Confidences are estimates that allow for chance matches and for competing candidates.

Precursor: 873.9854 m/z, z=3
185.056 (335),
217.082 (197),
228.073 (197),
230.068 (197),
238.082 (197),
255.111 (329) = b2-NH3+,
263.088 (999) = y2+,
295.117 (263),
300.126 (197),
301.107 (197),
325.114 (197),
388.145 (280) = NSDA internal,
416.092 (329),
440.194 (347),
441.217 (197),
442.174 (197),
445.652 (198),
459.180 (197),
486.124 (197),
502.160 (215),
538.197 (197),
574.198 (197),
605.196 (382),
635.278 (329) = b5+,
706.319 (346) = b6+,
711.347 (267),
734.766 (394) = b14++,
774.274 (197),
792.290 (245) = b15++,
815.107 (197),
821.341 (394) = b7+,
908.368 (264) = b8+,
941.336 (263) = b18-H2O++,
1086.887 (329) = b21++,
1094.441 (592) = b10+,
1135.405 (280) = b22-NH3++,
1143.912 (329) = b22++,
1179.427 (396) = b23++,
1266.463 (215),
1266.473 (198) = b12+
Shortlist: {"DRPEHADSADGDDSDNSDASDNADE": "90%"}
Formula: C97H142N32O54; Precursor error: -0.2 ppm; Backbone bonds with an ion: 11 of 24; Observed mass: 2618.934 Da; Order not fixed by the main ion series: D1-H5, A9-D10, G11-D12, D13-S14, N16-D21, D24-E25

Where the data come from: Conditions of this sample: organism: marine sediment microbial community; material: marine sediment proteome. Proteins were digested with trypsin. Instrument: TripleTOF 5600.